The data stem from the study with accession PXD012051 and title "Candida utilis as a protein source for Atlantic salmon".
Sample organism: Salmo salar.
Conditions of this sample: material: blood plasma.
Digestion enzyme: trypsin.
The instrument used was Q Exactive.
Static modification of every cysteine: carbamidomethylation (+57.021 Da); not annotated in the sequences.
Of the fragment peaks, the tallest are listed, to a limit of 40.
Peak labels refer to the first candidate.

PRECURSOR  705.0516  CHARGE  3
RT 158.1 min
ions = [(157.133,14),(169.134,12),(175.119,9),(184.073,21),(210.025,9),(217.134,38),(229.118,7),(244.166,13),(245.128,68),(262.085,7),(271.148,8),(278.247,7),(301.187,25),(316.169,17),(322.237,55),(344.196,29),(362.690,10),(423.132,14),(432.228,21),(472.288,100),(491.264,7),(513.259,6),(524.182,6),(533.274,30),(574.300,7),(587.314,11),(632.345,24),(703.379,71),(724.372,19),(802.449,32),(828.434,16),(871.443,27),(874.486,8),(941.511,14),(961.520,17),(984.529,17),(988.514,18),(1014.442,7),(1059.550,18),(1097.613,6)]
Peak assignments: y1 +R = 175.119; b7 = 724.372; b8 +F = 871.443; b9 +L = 984.529; y18-H2O²⁺ = 941.511
Call: (carb)-LGWGAPVFLSGQAADGVLRR, 0.25 / something else, 0.75